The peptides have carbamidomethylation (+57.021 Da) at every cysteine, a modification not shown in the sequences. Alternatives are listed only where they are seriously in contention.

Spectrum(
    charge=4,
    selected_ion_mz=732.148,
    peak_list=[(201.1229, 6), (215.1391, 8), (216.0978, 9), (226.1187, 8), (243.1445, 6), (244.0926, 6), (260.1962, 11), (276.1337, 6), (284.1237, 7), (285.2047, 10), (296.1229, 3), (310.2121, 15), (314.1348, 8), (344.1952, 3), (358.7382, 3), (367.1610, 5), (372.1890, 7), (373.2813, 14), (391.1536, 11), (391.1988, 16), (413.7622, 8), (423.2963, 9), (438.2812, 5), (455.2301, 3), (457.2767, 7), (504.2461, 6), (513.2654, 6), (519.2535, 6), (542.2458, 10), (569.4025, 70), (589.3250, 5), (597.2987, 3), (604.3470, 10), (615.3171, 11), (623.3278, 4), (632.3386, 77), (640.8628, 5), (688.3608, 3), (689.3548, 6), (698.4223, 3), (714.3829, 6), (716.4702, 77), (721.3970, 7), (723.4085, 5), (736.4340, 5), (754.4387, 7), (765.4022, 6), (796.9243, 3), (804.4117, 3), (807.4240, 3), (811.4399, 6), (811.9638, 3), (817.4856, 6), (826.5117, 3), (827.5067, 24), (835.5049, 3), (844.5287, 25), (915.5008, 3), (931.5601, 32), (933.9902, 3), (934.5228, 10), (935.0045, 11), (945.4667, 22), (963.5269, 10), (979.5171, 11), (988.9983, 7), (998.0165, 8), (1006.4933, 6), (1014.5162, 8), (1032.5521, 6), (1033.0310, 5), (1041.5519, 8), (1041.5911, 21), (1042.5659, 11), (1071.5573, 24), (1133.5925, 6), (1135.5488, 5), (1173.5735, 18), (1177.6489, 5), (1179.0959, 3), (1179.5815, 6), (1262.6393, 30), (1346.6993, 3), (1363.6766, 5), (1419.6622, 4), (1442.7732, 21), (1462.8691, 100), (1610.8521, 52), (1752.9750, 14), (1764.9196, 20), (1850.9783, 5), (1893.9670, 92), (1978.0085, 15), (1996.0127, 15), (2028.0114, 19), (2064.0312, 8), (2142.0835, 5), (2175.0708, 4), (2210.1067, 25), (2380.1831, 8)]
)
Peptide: KNEFIPTDLDIRPAPGETSQFPVLIK (99%)
Elemental formula: C134H213N33O40
Share of listed intensity explained: 61%
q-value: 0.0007
Order not shown by the fragments: K1-N2, P6-D8, I11-R12, P13-A14, P15-G16, P22-V23, I25-K26
Peak labels: 216.0978 -> int. SQ | 226.1187 -> b2-NH3 | 243.1445 -> b2 | 244.0926 -> int. NE | 260.1962 -> y2 | 276.1337 -> int. QF | 284.1237 -> int. PGE | 285.2047 -> y5++ | 296.1229 -> int. PTD-H2O | 310.2121 -> int. PVL | 314.1348 -> int. PTD | 344.1952 -> a3 | 358.7382 -> y6++ | 372.1890 -> b3 | 373.2813 -> y3 | 423.2963 -> int. PVLI | 438.2812 -> int. IRPA | 457.2767 -> y8-H2O++ | 504.2461 -> int. NEFI | 519.2535 -> b4 | 542.2458 -> int. PTDLD | 569.4025 -> y5 | 604.3470 -> a5 | 615.3171 -> b5-NH3 | 632.3386 -> b5 | 716.4702 -> y6 | 796.9243 -> b14-H2O++ | 827.5067 -> y7-NH3 | 844.5287 -> y7 | 931.5601 -> y8 | 934.5228 -> y17++ | 945.4667 -> b8 | 988.9983 -> b18-H2O++ | 998.0165 -> b18++ | 1173.5735 -> b10 | 1179.0959 -> b21++ | 1442.7732 -> b12 | 1610.8521 -> b14 | 1764.9196 -> b16 | 1893.9670 -> b17 | 1978.0085 -> b18-NH3 | 2064.0312 -> b19-H2O | 2210.1067 -> b20

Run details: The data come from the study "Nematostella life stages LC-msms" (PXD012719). Sample origin: Nematostella vectensis. Proteins were digested with trypsin. Instrument of acquisition: Q Exactive. Charge deconvolution was applied to those fragments whose charge was readable.